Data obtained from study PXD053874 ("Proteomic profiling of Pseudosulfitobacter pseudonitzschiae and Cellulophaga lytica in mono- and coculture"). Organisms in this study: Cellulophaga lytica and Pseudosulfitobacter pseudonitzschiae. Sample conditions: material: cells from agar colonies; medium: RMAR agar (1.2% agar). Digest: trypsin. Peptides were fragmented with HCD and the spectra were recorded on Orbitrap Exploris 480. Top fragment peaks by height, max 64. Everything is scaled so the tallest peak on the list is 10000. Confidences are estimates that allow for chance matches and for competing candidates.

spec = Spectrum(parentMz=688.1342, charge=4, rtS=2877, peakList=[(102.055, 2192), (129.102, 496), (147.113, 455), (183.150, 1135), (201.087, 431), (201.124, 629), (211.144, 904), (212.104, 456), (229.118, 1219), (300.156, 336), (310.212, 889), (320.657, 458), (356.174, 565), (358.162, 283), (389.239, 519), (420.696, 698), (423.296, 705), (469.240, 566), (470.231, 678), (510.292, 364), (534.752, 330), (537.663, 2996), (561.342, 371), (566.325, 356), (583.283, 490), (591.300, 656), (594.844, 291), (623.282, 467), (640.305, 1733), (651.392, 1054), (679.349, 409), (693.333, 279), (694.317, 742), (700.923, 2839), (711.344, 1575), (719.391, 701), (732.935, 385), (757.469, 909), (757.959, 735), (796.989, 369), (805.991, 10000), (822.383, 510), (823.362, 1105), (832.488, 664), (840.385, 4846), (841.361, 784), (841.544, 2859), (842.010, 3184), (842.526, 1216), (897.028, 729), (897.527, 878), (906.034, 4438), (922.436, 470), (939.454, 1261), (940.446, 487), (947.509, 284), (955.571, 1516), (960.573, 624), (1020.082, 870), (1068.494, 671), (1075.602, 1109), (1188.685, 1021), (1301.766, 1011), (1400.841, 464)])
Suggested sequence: PNSGLNGAEVEAPIVLIDKIKSDLEK
Confidence in the match: low
Alternative assignments: NPSGLNGAEVEAPIVLIDKIKSDLEK - very low
Matched peaks (best match): 147.113 -> y1; 389.239 -> y3; 591.300 -> y5; 719.391 -> y6; 832.488 -> y7; 960.573 -> y8; 1075.602 -> y9; 1188.685 -> y10; 594.844 -> y10++; 1301.766 -> y11; 651.392 -> y11++; 1400.841 -> y12; 700.923 -> y12++; 757.469 -> y13++; 805.991 -> y14++; 537.663 -> y14+++; 561.342 -> y15+++; 906.034 -> y16++; 955.571 -> y17++; 1020.082 -> y18++; 212.104 -> b2; 469.240 -> b5; 583.283 -> b6; 640.305 -> b7; 711.344 -> b8; 840.385 -> b9; 939.454 -> b10; 1068.494 -> b11; 129.102 -> y1-H2O; 796.989 -> y14-H2O++; 897.028 -> y16-H2O++; 897.527 -> y16-NH3++; 623.282 -> b7-NH3; 693.333 -> b8-H2O; 694.317 -> b8-NH3; 822.383 -> b9-H2O; 823.362 -> b9-NH3; 922.436 -> b10-NH3; 183.150 -> int PI-CO; 201.087 -> int AE; 201.124 -> int EV-CO; 211.144 -> int PI; 229.118 -> int EV; 300.156 -> int AEV; 310.212 -> int PIV; 358.162 -> int EVE; 423.296 -> int PIVL; 102.055 -> immonium E